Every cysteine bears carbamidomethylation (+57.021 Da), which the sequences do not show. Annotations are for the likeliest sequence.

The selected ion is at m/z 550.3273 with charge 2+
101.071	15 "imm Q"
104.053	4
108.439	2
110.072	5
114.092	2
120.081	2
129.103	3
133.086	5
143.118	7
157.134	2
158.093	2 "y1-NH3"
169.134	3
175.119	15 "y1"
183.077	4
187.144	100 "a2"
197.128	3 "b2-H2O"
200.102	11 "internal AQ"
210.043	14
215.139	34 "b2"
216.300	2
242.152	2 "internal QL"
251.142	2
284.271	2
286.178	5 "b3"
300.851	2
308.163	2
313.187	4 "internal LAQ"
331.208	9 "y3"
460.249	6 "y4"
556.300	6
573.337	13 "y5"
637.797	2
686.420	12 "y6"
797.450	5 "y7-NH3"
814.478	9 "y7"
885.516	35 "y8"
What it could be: {"TLAQLLEGVR": "very strong, 99%"}
Molecular formula: C48H86N14O15
Error: +0.3 ppm
Intensity explained: 80%
Cleavages seen: 7 of 9
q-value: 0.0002
Precursor neutral mass: 1098.640 Da

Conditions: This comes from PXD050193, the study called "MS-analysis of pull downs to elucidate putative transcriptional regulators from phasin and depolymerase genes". Source organism: Cupriavidus necator H16. Sample conditions: strain: Re2058/pCB113 (derived from H16); material: promoter pull-down eluate from crude protein extract; medium: mineral salts medium with canola oil and urea; treatment: promoter DNA pull-down. Digested with trypsin. Measured on Q Exactive HF. Multiply charged fragments may be listed at their singly charged m/z, since the data were charge-deconvoluted.